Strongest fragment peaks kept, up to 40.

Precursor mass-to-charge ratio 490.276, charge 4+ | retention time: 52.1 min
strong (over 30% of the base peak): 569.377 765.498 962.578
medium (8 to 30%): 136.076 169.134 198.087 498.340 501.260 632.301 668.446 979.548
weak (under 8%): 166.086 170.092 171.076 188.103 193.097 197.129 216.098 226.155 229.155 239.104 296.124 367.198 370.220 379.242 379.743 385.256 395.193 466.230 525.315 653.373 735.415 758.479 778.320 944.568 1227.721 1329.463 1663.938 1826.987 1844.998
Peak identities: [(370.220, "b3"), (501.260, "b4"), (525.315, "y5"), (632.301, "b5"), (735.415, "y7-H2O"), (979.548, "precursor++"), (1227.721, "y11"), (1826.987, "b16")]
Matches:
1. NRVMMVAKKFLDAGHKL | strong, 90%
PTMs: none
Calculated monoisotopic mass: 1957.0754 Da
Intensity explained: 12%
Bonds covered: 6 of 16
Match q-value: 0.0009
Protein match: Protein disulfide-isomerase A3 (PDIA3, P30101)
Precursor neutral mass: 1957.075 Da

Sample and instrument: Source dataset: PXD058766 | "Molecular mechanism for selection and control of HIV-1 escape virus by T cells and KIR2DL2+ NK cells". Species in the dataset: Homo sapiens and Human immunodeficiency virus 1. Prep note: protease digestion skipped. The experiment used Q Exactive HF as its mass spectrometer.